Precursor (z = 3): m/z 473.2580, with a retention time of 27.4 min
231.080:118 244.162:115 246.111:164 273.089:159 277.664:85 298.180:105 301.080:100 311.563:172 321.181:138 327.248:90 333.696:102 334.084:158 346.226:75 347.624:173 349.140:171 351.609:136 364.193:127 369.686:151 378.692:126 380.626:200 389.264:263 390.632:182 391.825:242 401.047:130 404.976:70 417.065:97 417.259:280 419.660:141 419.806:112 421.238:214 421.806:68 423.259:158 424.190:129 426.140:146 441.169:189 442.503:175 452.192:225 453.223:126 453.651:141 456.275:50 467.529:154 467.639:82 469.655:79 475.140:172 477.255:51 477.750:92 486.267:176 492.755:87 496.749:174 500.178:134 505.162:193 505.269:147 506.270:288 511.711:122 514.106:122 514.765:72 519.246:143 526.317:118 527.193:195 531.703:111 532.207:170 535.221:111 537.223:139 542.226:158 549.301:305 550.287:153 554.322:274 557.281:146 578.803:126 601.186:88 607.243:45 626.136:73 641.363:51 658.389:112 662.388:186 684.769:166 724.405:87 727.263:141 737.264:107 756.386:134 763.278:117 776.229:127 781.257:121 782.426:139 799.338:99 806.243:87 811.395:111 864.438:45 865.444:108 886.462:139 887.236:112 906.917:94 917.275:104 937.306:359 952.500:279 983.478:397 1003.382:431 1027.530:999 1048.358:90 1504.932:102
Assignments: 244.162: y2; 549.301: y5; 662.388: y6; 864.438: y8; 417.259: b3; 554.322: b4; 277.664: b4^2; 641.363: b5; 321.181: b5^2; 756.386: b6; 378.692: b6^2; 1027.530: b9; 983.478: y9-H2O; 369.686: b6-H2O^2; 952.500: b8-H2O; 477.255: b8-NH3^2; 505.269: b9-H2O^2; 578.803: b10-H2O^2; 389.264: a3
Best candidate: RFIHSDLTGFPK [99%]
Molecular formula: C66H100N18O17
Calculated mass: 1416.7514 Da
Bonds covered: 7 of 11
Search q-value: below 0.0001
Taxon: Flavobacterium johnsoniae

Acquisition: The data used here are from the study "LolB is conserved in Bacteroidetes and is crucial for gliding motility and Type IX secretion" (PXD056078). Sample: Flavobacterium johnsoniae. Protein digestion was performed with trypsin. The data come from timsTOF Pro.